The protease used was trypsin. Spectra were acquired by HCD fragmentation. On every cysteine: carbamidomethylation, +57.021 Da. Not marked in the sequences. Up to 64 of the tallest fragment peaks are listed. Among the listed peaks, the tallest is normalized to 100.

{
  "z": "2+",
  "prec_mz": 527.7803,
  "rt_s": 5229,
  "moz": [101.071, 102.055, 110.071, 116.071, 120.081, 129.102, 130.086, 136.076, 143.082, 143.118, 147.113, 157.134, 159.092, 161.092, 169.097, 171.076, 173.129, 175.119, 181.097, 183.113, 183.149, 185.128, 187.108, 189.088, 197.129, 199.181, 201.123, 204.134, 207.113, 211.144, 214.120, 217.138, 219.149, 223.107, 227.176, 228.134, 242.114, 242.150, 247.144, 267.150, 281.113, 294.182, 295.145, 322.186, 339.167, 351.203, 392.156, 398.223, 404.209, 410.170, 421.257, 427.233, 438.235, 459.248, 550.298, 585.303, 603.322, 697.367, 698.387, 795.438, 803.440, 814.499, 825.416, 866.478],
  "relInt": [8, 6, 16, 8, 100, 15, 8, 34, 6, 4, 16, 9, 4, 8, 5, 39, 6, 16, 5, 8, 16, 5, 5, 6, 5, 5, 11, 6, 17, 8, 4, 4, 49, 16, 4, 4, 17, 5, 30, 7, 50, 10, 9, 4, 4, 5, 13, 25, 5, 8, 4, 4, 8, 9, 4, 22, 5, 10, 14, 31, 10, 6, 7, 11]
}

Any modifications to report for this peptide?
Nope.

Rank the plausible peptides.
STAPIFSFGK 99%

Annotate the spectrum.
* 147.113 = y_1
* 204.134 = y_2
* 351.203 = y_3
* 438.235 = y_4
* 585.303 = y_5
* 698.387 = y_6
* 795.438 = y_7
* 398.223 = y_7 2+
* 866.478 = y_8
* 189.088 = b_2
* 129.102 = y_1-H2O
* 130.086 = y_1-NH3
* 187.108 = y_2-NH3
* 171.076 = b_2-H2O
* 242.114 = b_3-H2O
* 339.167 = b_4-H2O
* 161.092 = a_2
* 120.081 = Imm-F

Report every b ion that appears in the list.
b2.

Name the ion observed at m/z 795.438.
It is y_7 at m/z 795.438: the last 7 residues (PIFSFGK), charge 1+.